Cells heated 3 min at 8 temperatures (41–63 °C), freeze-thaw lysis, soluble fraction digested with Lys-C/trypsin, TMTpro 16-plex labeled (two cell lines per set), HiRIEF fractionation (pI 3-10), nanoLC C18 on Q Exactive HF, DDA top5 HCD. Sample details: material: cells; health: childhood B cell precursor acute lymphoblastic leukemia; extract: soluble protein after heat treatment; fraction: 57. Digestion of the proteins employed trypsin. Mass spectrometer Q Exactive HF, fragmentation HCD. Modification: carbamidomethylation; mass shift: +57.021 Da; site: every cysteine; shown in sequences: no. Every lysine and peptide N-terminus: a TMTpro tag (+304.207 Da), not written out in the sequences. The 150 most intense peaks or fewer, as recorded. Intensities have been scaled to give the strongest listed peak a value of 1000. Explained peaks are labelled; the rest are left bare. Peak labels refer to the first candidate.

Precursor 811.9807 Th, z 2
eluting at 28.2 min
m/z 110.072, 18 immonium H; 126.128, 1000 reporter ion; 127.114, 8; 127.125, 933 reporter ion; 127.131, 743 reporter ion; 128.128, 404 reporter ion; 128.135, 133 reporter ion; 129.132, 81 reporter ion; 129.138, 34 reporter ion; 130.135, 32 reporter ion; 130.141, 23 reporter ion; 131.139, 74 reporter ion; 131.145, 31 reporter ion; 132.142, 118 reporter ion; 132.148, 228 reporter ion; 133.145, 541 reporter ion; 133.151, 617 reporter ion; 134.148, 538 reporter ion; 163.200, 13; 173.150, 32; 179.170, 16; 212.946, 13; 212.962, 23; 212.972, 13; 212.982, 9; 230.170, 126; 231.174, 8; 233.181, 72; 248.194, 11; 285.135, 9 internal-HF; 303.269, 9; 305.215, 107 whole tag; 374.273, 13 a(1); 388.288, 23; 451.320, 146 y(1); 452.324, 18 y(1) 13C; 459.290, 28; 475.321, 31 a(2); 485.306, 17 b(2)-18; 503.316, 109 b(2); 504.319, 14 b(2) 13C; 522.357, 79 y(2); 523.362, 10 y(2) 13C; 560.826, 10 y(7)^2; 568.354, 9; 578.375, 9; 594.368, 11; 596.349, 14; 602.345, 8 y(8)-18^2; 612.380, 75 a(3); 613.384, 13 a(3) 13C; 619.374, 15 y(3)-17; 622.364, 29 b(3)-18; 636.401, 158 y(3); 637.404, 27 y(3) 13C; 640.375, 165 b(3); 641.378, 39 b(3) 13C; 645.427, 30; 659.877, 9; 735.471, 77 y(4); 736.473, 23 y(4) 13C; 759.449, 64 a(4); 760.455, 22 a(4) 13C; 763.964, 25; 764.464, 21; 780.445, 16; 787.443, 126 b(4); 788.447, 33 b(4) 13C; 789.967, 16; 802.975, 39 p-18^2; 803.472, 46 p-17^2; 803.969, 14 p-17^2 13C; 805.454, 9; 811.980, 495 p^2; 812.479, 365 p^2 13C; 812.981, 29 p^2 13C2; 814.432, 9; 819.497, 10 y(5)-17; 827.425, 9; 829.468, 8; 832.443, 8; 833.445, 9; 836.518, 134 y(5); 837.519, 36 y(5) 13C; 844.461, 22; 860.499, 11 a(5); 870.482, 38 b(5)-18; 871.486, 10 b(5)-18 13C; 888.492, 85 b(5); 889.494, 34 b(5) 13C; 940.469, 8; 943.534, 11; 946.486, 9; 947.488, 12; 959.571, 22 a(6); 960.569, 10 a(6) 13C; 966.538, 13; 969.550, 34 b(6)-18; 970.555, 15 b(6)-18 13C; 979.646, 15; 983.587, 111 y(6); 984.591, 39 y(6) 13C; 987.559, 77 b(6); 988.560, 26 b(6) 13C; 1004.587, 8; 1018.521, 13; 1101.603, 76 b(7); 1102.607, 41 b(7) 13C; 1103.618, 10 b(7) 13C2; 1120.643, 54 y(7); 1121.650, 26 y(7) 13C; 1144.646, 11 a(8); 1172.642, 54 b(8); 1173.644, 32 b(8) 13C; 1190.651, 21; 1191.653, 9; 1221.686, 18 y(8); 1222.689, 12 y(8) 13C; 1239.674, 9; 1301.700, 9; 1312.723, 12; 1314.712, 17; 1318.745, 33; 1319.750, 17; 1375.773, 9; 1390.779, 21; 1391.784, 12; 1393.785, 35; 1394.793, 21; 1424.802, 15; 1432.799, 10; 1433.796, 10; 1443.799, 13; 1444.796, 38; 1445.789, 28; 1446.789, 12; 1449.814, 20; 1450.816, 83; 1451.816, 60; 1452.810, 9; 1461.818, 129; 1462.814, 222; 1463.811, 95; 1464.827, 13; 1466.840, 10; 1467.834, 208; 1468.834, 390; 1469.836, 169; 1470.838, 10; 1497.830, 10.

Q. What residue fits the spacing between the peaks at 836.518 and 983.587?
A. Peak-to-peak difference 147.069; matches phenylalanine (F), residue mass 147.068.

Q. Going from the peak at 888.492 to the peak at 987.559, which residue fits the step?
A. The interval measures 99.067 and matches valine (V), residue mass 99.068.

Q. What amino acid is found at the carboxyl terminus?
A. It is lysine (K).

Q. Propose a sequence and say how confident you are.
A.
* PTHFTVNAK [confident]

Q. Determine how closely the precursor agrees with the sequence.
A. Taking 811.9791 as the calculated m/z, the error equals +1.9 ppm.

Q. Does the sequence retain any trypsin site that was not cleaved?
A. No site was missed.